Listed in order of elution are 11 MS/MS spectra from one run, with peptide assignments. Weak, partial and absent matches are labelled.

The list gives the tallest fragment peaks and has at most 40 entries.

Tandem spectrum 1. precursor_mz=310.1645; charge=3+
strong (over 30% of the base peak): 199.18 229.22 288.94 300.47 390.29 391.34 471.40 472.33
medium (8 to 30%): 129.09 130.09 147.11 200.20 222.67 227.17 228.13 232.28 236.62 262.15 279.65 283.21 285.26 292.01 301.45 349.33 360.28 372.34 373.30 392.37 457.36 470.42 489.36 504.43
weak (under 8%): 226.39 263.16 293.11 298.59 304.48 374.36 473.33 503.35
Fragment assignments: {"y2 +GR": 232.28, "y3 +Q": 360.28, "y4 +P": 457.36, "y4(2+)": 229.22, "y7(2+) +RPA": 391.34, "b4": 472.33, "b4(2+)": 236.62, "b5(2+) +P": 285.26, "b6(2+) +Q": 349.33, "a3": 373.30, "b4 M+1": 473.33}
Top hit: M(ox)RPAPQGR (98%)
Monoisotopic mass: 927.4709 Da
Bonds covered: 4 of 7
Protein match: Large ribosomal subunit protein uL22 (rplV, Q8A481)
Order taken from the database: R2-A4, G7-R8

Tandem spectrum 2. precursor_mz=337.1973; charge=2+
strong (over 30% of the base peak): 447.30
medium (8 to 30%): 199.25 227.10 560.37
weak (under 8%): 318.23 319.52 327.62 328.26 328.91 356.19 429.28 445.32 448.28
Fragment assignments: {"y5": 447.30, "y6 +I": 560.37, "b2 +II": 227.10, "y5-H2O": 429.28, "a2": 199.25, "prec-H2O(2+)": 328.26, "y5 M+1": 448.28}
Top hit: IIAGDGK (70%)

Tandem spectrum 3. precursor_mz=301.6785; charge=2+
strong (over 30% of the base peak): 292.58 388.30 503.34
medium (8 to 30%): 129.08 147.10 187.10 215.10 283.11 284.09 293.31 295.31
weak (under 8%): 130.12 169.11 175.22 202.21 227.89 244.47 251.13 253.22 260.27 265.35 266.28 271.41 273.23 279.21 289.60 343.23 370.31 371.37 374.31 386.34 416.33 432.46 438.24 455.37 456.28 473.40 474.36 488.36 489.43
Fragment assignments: -
Top hit: unassigned

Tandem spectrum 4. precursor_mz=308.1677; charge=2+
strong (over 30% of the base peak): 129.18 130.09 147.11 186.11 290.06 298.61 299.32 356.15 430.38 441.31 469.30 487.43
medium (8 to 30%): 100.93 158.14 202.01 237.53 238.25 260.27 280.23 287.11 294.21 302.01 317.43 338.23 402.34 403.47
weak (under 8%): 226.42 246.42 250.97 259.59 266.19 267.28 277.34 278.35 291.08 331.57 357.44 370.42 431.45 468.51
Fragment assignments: -
Top hit: not identified

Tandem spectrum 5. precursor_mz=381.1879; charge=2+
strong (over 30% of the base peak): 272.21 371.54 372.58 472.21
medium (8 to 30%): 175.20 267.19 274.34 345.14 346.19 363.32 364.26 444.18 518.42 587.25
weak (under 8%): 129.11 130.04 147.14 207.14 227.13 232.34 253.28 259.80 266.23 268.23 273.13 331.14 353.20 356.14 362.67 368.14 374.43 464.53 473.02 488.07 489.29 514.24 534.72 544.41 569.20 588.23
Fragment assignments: -
Top hit: unassigned

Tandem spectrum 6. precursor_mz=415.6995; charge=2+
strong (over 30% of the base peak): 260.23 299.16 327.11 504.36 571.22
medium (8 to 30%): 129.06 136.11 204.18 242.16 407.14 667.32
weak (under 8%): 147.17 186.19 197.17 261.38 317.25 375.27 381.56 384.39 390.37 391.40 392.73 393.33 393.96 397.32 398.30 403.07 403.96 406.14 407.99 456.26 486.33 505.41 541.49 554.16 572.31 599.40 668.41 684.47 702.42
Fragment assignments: -
Top hit: unidentified

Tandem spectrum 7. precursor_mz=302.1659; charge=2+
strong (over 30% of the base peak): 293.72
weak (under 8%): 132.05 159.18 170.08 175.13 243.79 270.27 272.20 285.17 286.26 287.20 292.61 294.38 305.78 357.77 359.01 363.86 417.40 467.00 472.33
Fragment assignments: -
Top hit: none found

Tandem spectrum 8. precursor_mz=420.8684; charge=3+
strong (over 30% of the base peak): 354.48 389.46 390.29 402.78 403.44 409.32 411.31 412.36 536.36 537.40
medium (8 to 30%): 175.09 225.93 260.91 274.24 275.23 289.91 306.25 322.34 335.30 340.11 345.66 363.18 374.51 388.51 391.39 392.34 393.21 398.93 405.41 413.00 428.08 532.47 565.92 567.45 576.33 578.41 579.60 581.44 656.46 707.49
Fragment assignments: -
Top hit: unidentified

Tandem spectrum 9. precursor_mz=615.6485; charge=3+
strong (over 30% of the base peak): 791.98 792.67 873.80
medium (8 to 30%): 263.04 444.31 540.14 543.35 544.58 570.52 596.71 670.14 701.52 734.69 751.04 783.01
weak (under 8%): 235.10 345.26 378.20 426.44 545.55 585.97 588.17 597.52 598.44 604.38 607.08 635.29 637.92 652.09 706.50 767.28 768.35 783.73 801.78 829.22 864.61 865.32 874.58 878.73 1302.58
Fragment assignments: {"y3 +TPK": 345.26, "y4 +V": 444.31, "y5 +V": 543.35, "y6 +Y": 706.50, "y9(2+) +KED": 540.14, "y10(2+) +I": 596.71, "y11(2+) +F": 670.14, "y12(2+) +E": 734.69, "y13(2+) +D": 791.98, "y14(2+) +Y": 873.80, "b2 +VY": 263.04, "b3 +D": 378.20, "b6 +EFI": 767.28, "b9(2+) +KED": 570.52, "b10 +Y": 1302.58, "b10(2+)": 652.09, "b11(2+) +V": 701.52, "b12(2+) +V": 751.04, "y13-H2O(2+)": 783.01, "y14-H2O(2+)": 864.61, "a2": 235.10, "b6 M+1": 768.35}
Top hit: VYDEFIKEDYVVTPK (99%)
Monoisotopic mass: 1843.9244 Da
Bonds covered: 10 of 14
Order taken from the database: K7-D9, T13-K15

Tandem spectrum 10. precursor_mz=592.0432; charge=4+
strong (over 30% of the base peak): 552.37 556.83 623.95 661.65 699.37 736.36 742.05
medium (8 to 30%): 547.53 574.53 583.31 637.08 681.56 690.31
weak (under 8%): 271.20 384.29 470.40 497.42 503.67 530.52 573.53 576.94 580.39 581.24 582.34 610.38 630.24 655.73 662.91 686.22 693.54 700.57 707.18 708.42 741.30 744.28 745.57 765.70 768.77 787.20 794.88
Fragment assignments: {"y4": 470.40, "y5 +L": 583.31, "y11(2+)": 637.08, "y16(3+)": 623.95, "y17(3+) +L": 661.65, "y18(3+) +L": 699.37, "y19(3+) +Q": 742.05, "b3 +AAQ": 271.20, "b4 +L": 384.29, "b5 +L": 497.42, "b10(2+) or y14(3+)": 547.53}
Top hit: AAQLLNDMHVPFEMNALSAHR (99%)
Monoisotopic mass: 2364.1467 Da
Bonds covered: 7 of 20
Protein match: N5-carboxyaminoimidazole ribonucleotide mutase (purE, A0A679HST8)
Order taken from the database: N6-V10, P11-A16, S18-R21

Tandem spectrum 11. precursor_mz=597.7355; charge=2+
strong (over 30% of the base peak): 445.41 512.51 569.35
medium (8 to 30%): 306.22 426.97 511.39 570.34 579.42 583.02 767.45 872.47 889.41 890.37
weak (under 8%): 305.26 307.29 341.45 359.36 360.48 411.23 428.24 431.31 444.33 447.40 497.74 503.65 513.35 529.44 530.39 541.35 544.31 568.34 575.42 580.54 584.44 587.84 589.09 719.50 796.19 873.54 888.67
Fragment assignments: -
Top hit: no peptide assigned

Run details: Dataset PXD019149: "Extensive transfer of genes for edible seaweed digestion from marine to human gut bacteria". Taxon: Bacteroides thetaiotaomicron. Sample details: strain: 3731. Enzymatic digestion was performed using trypsin. Instrument: LTQ Orbitrap Classic (fragmentation by CID). The fragment scans are low resolution (about ±0.5 m/z).